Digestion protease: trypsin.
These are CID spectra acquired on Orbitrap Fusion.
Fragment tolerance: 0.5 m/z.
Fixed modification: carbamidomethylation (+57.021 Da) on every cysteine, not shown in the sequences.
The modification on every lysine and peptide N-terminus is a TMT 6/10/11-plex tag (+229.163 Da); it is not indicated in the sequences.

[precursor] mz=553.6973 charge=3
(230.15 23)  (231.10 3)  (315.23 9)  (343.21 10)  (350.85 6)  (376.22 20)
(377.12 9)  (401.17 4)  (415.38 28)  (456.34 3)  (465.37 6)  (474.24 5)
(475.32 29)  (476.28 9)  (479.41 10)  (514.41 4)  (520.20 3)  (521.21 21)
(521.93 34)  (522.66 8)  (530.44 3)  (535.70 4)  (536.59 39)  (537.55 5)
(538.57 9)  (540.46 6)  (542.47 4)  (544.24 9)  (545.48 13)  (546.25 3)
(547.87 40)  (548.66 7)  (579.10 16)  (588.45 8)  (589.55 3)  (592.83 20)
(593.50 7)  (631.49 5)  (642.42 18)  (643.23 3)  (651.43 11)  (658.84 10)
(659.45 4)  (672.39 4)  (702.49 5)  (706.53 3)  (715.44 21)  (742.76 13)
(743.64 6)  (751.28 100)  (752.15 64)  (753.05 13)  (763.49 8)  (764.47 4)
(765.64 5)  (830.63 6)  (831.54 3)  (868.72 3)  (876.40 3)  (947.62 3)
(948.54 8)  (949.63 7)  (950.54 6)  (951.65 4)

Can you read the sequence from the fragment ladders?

The precursor m/z of 553.6973 at charge 3+ translates to a neutral mass of 1658.070 Da.

For the y series, read from the C-terminus and start from water plus a proton (19.018):
y1 376.22: +357.20 = K(+229.16)
y2 475.32: +99.10 = V
y3 588.45: +113.13 = L/I
y4 702.49: +114.04 = N
y5 830.63: +128.14 = Q
What remains between the final y ion and the whole peptide (MH+)? 828.45 = unidentified residues

Putting the steps together: [gap 828.45]QNLVK. This is not a full sequence. I and L are not distinguished.

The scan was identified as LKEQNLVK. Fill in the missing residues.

828.45: [TMT6plex]-LK[TMT6plex]E, 828.547 by calculation
Calculated mass 1658.070 Da; observed 1658.070 Da.

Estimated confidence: high
Peak identities:
  376.22 y1
  475.32 y2
  588.45 y3
  702.49 y4
  830.63 y5
  658.84 y7^2
  343.21 b1
  415.38 b3^2
  479.41 b4^2
  536.59 b5^2
  592.83 b6^2
  642.42 b7^2
  315.23 a1
  672.39 a2
  547.87 precursor-H2O^3
  476.28 y2 13C
  589.55 y3 13C
  831.54 y5 13C